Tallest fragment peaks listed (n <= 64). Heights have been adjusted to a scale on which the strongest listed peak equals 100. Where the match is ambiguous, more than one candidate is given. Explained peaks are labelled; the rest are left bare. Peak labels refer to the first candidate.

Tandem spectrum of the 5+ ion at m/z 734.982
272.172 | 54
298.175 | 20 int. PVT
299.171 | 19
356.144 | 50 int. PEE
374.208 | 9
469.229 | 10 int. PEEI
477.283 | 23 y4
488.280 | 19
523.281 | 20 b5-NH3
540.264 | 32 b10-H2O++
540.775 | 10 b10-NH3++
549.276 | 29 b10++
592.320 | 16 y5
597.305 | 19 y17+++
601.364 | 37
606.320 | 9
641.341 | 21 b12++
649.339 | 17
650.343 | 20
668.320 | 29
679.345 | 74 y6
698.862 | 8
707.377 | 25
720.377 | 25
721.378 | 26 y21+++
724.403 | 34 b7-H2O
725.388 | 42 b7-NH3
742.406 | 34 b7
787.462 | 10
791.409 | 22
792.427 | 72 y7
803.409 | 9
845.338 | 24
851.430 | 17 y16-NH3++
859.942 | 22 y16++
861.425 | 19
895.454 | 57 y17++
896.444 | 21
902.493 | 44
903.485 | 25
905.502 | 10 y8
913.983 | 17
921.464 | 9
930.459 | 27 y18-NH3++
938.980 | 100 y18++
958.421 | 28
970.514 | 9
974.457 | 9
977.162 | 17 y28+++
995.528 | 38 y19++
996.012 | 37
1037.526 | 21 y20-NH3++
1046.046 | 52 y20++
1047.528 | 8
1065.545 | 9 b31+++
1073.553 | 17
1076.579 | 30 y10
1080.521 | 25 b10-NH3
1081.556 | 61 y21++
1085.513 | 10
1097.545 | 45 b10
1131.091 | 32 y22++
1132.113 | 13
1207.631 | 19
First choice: QSKPVTTPEEIAQ[Deamidated]VATISANGDKDIGNIISDAMKK, 60%; QSKPVTTPEEIAQVATISANGDKDIGNIISDAMKK as its M+1 isotope, 30%
From protein: 60 kDa heat shock protein, mitochondrial (Hspd1, P63038)
Taxon: Mus musculus
Measured neutral mass: 3669.874 Da

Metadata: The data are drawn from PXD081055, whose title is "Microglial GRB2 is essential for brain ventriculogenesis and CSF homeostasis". The biological material was derived from Mus musculus. Sample details: material: whole brain; genotype: microglia-specific Grb2 knockout (Cx3cr1-Cre Grb2 fl/fl); health: hydrocephalus. Protein digestion was performed with trypsin. Fragmentation was carried out by HCD, with Q Exactive Plus as the instrument.